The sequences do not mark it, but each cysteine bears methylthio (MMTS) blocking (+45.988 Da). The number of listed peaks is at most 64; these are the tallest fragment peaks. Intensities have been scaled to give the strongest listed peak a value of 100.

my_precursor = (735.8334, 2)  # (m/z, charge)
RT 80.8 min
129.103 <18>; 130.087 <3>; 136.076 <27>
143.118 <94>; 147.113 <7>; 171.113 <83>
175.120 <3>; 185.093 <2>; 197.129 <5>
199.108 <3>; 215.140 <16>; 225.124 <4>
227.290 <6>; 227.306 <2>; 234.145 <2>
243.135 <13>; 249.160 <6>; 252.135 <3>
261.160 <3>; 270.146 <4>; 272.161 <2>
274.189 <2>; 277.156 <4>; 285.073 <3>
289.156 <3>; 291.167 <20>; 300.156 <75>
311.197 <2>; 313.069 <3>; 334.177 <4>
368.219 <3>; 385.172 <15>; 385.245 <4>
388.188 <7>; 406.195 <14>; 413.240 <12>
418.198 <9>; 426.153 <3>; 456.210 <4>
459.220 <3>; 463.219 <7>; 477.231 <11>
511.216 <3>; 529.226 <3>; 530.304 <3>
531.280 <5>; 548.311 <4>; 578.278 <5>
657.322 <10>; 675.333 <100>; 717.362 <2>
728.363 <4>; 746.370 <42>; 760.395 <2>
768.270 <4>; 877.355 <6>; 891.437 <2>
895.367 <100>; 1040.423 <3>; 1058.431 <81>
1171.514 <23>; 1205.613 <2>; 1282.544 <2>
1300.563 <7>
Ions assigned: 129.103 is y1-18 | 130.087 is y1-17 | 136.076 is imm(Y) | 143.118 is a2 | 147.113 is y1 | 171.113 is b2 | 199.108 is internal PT | 215.140 is internal IE-28 | 225.124 is internal IE-18 | 234.145 is y2 | 243.135 is internal IE | 249.160 is internal LY-28 | 252.135 is internal APT-18 | 270.146 is internal APT | 272.161 is a3 | 277.156 is internal LY | 285.073 is internal YC-28 | 291.167 is y3 | 300.156 is b3 | 313.069 is internal YC | 385.172 is internal PTAD | 385.245 is a4 | 388.188 is y4-18 | 406.195 is y4 | 413.240 is b4 | 426.153 is internal LYC | 459.220 is y5-18 | 477.231 is y5 | 529.226 is internal PTADGS | 578.278 is y6 | 657.322 is y7-18 | 675.333 is y7 | 728.363 is y8-18 | 746.370 is y8 | 877.355 is y9-18 | 895.367 is y9 | 1040.423 is y10-18 | 1058.431 is y10 | 1171.514 is y11 | 1282.544 is y12-18 | 1300.563 is y12
Putative peptide: GIELYCAPTADGSK
Probability: 99%
PTMs: only the fixed ones
Monoisotopic mass: 1469.6531 Da
Matched intensity: 91%
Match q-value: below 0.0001
Observed mass: 1469.652 Da
Stretches of unproven order: G1-I2

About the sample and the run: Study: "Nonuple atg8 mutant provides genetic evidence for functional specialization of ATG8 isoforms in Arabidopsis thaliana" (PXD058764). Organism of origin: Arabidopsis thaliana. The sample: strain: Col-0; material: seedlings, 7-day-old; extract: streptavidin pull-down of biotinylated proteins, on-bead trypsin digest. The protease here was trypsin. Measured on Orbitrap Exploris 480 (HCD).